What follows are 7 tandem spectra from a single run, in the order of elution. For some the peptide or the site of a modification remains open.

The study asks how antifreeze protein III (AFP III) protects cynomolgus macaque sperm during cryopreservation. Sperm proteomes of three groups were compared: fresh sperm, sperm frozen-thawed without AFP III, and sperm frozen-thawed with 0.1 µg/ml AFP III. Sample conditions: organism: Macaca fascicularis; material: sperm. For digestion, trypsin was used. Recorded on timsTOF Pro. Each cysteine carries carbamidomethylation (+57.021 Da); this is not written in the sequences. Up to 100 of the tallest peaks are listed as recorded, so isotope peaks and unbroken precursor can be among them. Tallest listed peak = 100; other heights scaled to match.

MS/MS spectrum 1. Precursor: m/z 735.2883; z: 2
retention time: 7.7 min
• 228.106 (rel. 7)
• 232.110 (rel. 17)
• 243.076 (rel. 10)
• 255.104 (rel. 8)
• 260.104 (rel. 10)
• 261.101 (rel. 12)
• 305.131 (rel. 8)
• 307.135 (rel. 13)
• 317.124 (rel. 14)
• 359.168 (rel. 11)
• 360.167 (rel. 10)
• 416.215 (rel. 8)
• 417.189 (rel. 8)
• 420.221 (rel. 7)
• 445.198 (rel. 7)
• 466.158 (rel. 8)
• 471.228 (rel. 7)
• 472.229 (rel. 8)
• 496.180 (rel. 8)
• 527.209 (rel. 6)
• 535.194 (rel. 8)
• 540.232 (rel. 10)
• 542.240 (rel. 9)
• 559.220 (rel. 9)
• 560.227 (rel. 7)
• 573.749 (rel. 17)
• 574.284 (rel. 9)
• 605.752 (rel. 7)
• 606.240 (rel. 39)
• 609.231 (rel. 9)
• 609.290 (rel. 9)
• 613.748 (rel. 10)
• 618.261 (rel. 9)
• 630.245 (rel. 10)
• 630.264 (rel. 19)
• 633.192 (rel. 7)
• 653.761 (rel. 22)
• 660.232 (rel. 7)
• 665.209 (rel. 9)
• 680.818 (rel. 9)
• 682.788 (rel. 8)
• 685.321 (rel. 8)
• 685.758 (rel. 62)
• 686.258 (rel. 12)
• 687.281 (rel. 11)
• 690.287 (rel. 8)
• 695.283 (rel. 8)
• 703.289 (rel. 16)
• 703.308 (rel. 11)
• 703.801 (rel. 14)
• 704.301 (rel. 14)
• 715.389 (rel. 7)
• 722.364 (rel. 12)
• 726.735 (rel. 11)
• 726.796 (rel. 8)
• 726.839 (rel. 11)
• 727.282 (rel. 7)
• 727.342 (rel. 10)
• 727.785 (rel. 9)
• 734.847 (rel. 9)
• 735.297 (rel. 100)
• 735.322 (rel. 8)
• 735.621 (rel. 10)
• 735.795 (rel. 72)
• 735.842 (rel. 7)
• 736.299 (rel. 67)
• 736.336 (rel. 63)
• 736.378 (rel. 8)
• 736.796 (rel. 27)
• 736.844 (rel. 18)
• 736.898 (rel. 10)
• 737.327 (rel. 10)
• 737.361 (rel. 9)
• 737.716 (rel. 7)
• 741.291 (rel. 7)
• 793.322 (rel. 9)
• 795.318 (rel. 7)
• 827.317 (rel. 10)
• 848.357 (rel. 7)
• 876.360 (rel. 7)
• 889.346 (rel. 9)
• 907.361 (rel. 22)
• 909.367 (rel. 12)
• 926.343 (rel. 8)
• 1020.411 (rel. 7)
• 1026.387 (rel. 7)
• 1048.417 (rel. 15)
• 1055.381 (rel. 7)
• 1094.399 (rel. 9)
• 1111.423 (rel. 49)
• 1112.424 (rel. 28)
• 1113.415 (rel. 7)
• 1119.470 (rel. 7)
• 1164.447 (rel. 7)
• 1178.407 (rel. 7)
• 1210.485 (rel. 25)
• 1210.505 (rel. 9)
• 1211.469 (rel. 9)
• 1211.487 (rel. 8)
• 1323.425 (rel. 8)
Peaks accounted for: 307.135 (y2); 559.220 (y4); 630.264 (y5); 793.322 (y6); 907.361 (y7); 1111.423 (y9); 1210.505 (y10); 605.752 (y10^2); 685.758 (y11^2); 260.104 (b2); 359.168 (b3); 1026.387 (b9); 889.346 (y7-H2O); 1094.399 (y9-NH3); 573.749 (y10-CH4SO^2); 653.761 (y11-CH4SO^2); 660.232 (b6-NH3); 232.110 (a2); 726.796 (precursor-NH3^2); 735.297 (precursor^2); 317.124 (internal CVG); 496.180 (internal M[Oxidation]NYA); 560.227 (y4 isotope); 686.258 (y11^2 isotope); 735.795 (precursor^2 isotope); 736.299 (precursor^2 2nd isotope); 736.796 (precursor^2 3rd isotope); 1112.424 (y9 isotope)
Peptide call: VCVGM[Oxidation]NYADHCK - 90%
Elemental formula: C59H92N18O20S3; Backbone bonds with an ion: 9 of 11; Neutral mass: 1468.562 Da

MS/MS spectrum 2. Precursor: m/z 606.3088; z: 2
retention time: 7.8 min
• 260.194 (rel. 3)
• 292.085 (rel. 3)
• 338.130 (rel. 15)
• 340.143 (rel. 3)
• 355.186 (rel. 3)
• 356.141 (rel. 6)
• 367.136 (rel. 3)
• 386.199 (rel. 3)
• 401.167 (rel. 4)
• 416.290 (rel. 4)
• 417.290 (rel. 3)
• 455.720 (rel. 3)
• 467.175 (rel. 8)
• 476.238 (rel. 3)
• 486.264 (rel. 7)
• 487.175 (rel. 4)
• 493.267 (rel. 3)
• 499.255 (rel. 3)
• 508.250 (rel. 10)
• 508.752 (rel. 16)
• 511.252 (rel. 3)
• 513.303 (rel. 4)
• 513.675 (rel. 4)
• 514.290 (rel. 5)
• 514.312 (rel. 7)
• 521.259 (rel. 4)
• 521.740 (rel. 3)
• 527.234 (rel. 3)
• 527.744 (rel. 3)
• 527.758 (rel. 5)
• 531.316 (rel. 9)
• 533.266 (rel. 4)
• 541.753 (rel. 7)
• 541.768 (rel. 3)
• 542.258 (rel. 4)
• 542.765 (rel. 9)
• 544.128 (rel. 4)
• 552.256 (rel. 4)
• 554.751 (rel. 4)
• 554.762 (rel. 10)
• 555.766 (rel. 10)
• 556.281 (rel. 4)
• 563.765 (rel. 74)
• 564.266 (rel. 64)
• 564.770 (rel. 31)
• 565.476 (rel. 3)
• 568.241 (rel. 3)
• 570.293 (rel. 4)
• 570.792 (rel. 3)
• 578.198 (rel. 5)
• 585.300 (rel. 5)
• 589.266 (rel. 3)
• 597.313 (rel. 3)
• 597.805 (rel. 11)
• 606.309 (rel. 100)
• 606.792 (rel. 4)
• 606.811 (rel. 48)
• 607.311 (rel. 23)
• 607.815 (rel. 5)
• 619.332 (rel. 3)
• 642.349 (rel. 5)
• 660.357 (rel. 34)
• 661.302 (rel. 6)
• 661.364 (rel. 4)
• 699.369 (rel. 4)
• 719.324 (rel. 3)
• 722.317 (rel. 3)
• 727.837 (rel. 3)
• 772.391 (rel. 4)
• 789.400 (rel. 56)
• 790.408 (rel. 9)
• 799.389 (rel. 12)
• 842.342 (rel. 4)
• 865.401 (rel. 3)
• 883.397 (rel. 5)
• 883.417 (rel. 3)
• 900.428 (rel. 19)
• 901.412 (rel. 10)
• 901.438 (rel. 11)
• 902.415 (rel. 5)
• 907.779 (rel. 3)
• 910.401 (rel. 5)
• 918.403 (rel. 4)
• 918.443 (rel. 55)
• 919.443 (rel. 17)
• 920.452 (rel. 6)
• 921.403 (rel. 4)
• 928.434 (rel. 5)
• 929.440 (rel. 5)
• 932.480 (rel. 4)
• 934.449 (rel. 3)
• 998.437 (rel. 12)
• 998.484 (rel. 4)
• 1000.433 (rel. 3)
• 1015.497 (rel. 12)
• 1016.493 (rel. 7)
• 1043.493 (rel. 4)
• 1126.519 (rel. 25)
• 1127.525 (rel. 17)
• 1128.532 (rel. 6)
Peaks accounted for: 260.194 (y2); 416.290 (y3); 531.316 (y4); 660.357 (y5); 789.400 (y6); 918.443 (y7); 1015.497 (y8); 508.250 (y8^2); 552.256 (b5); 533.266 (b9^2); 513.303 (y4-H2O); 514.290 (y4-NH3); 642.349 (y5-H2O); 772.391 (y6-NH3); 386.199 (y6-H2O^2); 900.428 (y7-H2O); 901.412 (y7-NH3); 998.484 (y8-NH3); 499.255 (y8-H2O^2); 597.313 (precursor-H2O^2); 597.805 (precursor-NH3^2); 606.309 (precursor^2); 338.130 (internal PEE-H2O); 356.141 (internal PEE); 606.811 (precursor^2 isotope); 607.311 (precursor^2 2nd isotope); 607.815 (precursor^2 3rd isotope); 661.364 (y5 isotope); 790.408 (y6 isotope); 901.438 (y7-H2O isotope); 902.415 (y7-NH3 isotope); 919.443 (y7 isotope); 920.452 (y7 2nd isotope); 1016.493 (y8 isotope)
Peptide call: LT[Dehydrated]PEEEDRLK - 90%
Elemental formula: C52H86N14O19; Backbone bonds with an ion: 8 of 9; Neutral mass: 1210.603 Da

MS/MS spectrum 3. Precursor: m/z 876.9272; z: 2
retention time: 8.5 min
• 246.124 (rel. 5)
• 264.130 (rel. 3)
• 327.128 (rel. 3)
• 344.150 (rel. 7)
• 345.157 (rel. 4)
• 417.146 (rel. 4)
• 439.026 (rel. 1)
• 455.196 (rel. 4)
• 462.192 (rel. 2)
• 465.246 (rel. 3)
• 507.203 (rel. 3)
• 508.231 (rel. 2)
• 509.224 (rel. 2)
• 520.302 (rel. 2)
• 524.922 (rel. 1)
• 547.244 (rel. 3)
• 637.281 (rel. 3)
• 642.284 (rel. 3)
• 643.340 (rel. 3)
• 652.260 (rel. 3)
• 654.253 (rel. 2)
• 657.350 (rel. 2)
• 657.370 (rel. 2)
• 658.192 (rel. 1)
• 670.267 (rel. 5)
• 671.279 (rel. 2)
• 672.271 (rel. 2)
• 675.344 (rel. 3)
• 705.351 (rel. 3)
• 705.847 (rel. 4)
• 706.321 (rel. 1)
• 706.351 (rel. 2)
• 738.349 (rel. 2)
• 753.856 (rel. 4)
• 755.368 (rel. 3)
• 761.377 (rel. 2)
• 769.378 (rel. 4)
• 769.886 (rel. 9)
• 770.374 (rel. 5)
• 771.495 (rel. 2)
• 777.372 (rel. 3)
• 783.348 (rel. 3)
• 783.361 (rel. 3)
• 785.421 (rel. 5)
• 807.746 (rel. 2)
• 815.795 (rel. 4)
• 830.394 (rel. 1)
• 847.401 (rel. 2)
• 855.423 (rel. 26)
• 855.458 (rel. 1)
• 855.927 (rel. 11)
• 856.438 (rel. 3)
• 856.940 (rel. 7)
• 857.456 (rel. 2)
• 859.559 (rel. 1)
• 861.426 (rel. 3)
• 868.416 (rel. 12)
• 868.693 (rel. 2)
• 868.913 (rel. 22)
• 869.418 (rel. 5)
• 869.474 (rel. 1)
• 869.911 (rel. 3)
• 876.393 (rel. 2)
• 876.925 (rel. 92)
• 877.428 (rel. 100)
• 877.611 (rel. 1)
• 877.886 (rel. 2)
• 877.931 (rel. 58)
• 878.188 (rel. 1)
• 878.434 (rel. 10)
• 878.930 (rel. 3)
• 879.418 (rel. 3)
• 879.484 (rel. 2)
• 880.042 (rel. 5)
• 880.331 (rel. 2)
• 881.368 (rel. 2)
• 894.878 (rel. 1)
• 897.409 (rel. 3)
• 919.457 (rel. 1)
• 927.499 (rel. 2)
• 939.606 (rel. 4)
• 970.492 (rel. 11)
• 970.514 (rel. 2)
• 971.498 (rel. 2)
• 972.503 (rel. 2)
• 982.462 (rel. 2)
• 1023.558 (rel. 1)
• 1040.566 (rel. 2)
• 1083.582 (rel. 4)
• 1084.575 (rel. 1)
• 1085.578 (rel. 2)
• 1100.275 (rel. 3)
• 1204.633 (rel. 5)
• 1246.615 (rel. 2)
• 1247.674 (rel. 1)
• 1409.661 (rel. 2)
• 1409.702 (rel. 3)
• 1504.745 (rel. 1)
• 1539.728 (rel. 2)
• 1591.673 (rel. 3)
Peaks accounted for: 520.302 (y4); 657.370 (y5); 785.421 (y6); 970.514 (y8); 1083.582 (y9); 1409.702 (y11); 705.351 (y11^2); 769.378 (y12^2); 344.150 (b3); 670.267 (b5); 783.361 (b6); 897.409 (b7); 327.128 (b3-NH3); 652.260 (b5-H2O); 642.284 (a5); 755.368 (a6); 868.416 (precursor-NH3^2); 876.925 (precursor^2); 705.847 (y11^2 isotope); 706.351 (y11^2 2nd isotope); 868.913 (precursor-NH3^2 isotope); 869.418 (precursor-NH3^2 2nd isotope); 869.911 (precursor-NH3^2 3rd isotope); 877.428 (precursor^2 isotope); 877.931 (precursor^2 2nd isotope); 878.434 (precursor^2 3rd isotope)
Peptide call: SQQYYLNAQHKTTK[Carbamyl] - 65%; else SQQYYLNAQHK[Carbamyl]TTK - 25%
The fragments leave the site open.
Neutral mass: 1751.840 Da

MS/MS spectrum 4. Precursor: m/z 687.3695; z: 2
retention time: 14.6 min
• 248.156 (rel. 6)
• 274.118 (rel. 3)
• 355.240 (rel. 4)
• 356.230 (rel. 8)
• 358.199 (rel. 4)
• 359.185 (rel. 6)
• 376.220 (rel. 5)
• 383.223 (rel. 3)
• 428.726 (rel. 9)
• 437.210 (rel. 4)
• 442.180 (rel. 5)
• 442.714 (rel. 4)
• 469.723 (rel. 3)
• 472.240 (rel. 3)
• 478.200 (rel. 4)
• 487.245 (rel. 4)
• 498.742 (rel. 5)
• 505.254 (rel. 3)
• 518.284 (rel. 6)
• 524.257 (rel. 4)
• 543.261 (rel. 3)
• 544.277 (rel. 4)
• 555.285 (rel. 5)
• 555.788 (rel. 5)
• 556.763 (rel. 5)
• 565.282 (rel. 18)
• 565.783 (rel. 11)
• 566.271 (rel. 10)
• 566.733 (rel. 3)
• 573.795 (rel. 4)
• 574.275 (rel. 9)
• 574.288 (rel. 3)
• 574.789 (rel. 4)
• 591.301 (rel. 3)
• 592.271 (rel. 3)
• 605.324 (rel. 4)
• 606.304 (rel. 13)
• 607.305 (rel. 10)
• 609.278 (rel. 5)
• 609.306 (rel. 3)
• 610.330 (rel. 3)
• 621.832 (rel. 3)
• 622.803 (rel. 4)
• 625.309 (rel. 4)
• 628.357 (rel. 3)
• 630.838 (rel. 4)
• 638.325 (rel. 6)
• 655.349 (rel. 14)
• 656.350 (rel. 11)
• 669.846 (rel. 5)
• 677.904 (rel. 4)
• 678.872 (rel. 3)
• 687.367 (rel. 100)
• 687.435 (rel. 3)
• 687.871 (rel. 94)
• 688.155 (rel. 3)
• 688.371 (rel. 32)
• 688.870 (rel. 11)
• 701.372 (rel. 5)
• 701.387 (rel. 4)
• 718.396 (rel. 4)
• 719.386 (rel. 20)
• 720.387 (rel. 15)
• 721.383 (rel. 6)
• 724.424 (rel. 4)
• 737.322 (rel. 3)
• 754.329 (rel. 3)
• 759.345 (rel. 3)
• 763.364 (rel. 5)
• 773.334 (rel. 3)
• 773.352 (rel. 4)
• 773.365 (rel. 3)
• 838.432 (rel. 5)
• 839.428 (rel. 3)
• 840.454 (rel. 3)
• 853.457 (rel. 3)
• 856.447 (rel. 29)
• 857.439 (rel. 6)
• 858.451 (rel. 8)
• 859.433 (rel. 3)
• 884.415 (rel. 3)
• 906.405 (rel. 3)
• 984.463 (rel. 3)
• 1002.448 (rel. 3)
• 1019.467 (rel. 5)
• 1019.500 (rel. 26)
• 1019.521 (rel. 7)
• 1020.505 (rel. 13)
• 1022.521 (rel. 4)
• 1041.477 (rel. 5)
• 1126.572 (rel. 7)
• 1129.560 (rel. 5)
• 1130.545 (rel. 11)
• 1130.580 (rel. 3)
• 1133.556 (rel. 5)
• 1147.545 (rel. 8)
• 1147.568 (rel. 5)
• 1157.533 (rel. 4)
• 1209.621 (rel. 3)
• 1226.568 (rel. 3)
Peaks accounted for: 248.156 (y2); 376.220 (y3); 505.254 (y4); 606.304 (y5); 719.386 (y6); 856.447 (y7); 428.726 (y7^2); 1019.521 (y8); 1147.568 (y9); 574.288 (y9^2); 630.838 (y10^2); 355.240 (b3); 518.284 (b4); 655.349 (b5); 1126.572 (b9); 359.185 (y3-NH3); 487.245 (y4-H2O); 701.387 (y6-H2O); 838.432 (y7-H2O); 1129.560 (y9-H2O); 1130.545 (y9-NH3); 565.282 (y9-H2O^2); 621.832 (y10-H2O^2); 638.325 (b5-NH3); 555.285 (b9-NH3^2); 1209.621 (b10-H2O); 605.324 (b10-H2O^2); 678.872 (precursor-NH3^2); 687.367 (precursor^2); 472.240 (internal LTQ[Deamidated]Q); 555.788 (b9-NH3^2 isotope); 565.783 (y9-H2O^2 isotope); 574.789 (y9^2 isotope); 607.305 (y5 isotope); 656.350 (b5 isotope); 687.871 (precursor^2 isotope); 688.371 (precursor^2 2nd isotope); 688.870 (precursor^2 3rd isotope); 720.387 (y6 isotope)
Peptide call: LIQYHLTQ[Deamidated]QTK - 95%; else LIQYHLTQQ[Deamidated]TK - 5%
The fragments leave the site open.
Elemental formula: C62H100N16O19; Backbone bonds with an ion: 9 of 10; Neutral mass: 1372.724 Da

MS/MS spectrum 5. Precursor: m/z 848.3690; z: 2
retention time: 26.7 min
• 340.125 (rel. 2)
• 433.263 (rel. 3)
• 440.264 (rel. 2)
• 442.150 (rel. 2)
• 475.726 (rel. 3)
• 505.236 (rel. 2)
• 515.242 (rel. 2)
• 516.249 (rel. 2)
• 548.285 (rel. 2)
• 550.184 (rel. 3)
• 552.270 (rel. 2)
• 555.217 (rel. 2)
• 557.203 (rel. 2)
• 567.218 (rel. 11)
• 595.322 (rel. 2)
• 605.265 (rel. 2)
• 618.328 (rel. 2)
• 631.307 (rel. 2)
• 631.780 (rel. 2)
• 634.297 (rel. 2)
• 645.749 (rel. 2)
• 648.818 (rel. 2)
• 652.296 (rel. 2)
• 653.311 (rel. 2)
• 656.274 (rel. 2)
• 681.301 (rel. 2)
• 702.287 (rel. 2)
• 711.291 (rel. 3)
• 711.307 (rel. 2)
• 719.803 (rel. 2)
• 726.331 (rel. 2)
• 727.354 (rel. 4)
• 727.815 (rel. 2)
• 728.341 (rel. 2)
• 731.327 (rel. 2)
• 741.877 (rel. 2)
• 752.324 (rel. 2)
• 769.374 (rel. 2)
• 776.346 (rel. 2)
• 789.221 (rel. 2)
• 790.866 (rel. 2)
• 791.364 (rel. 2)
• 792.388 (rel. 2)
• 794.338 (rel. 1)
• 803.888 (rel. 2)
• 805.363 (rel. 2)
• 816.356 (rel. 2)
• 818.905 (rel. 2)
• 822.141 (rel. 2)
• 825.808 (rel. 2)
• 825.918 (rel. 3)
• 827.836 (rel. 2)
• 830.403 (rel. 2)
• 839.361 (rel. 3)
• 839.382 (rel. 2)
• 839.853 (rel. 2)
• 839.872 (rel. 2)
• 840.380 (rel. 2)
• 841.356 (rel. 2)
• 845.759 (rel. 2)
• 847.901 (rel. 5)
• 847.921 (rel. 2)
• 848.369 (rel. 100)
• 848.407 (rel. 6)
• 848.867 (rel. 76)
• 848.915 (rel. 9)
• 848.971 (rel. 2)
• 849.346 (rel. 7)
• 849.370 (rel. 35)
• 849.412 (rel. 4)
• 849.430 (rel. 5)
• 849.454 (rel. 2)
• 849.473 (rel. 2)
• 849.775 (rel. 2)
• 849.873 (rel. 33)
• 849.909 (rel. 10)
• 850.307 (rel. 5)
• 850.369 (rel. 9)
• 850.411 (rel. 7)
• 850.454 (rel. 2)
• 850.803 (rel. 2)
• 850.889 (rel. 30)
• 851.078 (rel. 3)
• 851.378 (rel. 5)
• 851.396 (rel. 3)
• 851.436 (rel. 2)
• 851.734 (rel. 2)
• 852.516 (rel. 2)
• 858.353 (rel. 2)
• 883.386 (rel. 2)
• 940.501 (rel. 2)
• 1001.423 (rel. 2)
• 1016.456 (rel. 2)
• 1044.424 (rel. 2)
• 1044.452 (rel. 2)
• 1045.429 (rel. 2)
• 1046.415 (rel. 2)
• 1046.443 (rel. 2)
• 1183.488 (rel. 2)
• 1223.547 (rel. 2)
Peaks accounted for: 567.218 (y4); 794.338 (y6); 1044.452 (y8); 719.803 (y11^2); 776.346 (y12^2); 515.242 (b5); 652.296 (b6); 1016.456 (b9); 711.291 (y11-NH3^2); 634.297 (b6-H2O); 702.287 (b12-NH3^2); 839.382 (precursor-H2O^2); 848.369 (precursor^2); 848.867 (precursor^2 isotope)
Peptide call: SGLQEHYSNLCMEK - 50%; else SGIQEHYSNLCMEK - 50%
Leucine and isoleucine cannot be told apart here.
Neutral mass: 1694.723 Da

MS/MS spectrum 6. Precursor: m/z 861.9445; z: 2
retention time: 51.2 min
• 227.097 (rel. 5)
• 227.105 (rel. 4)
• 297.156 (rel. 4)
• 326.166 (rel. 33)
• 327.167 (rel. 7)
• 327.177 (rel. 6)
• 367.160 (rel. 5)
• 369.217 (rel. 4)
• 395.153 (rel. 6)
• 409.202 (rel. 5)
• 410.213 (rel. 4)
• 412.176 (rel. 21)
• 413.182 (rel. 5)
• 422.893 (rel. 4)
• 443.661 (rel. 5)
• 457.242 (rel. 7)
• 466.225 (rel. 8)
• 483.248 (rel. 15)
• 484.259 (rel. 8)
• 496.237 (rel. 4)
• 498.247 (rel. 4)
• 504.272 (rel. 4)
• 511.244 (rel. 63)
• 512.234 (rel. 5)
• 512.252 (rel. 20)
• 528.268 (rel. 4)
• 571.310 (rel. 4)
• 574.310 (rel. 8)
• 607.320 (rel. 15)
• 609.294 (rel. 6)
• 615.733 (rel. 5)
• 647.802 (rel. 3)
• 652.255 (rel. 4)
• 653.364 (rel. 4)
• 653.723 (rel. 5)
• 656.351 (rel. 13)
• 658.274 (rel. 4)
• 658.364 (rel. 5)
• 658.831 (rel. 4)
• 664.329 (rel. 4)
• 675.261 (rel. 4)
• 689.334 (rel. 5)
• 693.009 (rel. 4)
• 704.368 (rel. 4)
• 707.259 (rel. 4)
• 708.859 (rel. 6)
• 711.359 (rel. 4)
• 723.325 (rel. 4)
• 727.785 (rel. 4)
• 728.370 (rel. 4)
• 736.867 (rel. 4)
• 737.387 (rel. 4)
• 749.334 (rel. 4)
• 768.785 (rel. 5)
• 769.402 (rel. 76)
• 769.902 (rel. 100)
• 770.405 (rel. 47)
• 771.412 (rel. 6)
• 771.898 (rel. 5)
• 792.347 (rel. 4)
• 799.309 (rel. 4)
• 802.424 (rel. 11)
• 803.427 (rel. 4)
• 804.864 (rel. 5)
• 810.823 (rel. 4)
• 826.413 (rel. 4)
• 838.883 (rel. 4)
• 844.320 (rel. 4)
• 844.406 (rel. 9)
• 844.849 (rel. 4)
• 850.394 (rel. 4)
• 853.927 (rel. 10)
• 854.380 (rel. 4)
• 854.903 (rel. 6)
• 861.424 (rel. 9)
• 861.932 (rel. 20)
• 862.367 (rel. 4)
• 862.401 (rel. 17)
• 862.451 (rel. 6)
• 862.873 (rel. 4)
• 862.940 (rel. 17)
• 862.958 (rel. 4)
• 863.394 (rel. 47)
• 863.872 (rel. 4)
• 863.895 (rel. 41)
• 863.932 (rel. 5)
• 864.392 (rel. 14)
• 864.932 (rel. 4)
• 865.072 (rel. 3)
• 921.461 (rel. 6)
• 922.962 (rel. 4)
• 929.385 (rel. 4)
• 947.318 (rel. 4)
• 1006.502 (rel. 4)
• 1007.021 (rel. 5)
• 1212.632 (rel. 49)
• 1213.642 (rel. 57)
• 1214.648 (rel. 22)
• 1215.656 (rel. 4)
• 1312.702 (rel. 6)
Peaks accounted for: no ion series assigned
Peptide call: unidentified
Neutral mass: 1721.874 Da

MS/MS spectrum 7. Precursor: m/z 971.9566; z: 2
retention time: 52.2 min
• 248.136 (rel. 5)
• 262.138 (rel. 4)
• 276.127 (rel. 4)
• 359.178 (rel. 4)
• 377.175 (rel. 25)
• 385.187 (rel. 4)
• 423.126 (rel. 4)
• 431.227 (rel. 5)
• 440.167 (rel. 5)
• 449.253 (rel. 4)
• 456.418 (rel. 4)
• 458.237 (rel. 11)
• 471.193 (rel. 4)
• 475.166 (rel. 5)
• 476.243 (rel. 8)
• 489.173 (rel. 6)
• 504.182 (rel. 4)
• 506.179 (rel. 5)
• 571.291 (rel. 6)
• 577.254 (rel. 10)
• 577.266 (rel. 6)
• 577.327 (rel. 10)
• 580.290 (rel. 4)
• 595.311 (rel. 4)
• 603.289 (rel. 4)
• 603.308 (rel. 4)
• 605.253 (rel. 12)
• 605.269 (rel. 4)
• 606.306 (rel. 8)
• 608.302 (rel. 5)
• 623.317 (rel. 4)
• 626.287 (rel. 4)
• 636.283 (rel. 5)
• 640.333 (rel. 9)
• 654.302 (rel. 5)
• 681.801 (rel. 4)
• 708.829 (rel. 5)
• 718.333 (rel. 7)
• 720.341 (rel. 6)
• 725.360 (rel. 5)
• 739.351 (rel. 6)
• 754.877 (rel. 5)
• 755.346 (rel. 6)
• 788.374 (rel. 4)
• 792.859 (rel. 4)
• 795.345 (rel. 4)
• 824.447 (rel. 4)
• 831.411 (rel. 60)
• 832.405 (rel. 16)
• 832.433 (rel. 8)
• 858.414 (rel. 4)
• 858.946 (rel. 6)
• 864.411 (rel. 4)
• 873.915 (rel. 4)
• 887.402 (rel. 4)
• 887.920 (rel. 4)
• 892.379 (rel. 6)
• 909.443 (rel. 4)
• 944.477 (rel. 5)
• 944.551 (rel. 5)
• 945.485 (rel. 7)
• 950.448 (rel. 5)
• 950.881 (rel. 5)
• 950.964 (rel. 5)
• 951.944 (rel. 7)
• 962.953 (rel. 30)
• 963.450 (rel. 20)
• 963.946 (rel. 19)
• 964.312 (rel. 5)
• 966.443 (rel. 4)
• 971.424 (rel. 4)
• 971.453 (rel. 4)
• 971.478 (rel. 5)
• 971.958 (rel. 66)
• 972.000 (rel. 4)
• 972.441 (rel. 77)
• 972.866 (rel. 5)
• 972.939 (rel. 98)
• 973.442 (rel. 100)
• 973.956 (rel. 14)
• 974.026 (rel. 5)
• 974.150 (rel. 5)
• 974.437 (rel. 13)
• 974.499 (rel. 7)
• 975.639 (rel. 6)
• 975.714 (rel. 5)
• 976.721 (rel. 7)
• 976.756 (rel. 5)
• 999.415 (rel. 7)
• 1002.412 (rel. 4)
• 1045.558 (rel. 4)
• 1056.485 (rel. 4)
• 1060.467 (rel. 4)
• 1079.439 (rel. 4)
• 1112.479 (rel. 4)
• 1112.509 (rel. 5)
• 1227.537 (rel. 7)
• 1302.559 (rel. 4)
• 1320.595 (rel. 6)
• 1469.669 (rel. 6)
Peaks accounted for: 262.138 (y2); 831.411 (y8); 944.477 (y9); 1045.558 (y10); 603.289 (y11^2); 1320.595 (y12); 276.127 (b2); 377.175 (b3); 476.243 (b4); 623.317 (b5); 999.415 (b8); 1112.509 (b9); 1302.559 (y12-H2O); 458.237 (b4-H2O); 720.341 (b6-H2O); 248.136 (a2); 971.424 (a8); 962.953 (precursor-H2O^2); 971.958 (precursor^2); 423.126 (internal FN[Deamidated]C); 963.450 (precursor-H2O^2 isotope); 963.946 (precursor-H2O^2 2nd isotope)
Peptide call: QFTVFN[Deamidated]CTLPSNASIDK - 99%
Elemental formula: C85H131N21O29S; Backbone bonds with an ion: 9 of 16; Neutral mass: 1941.899 Da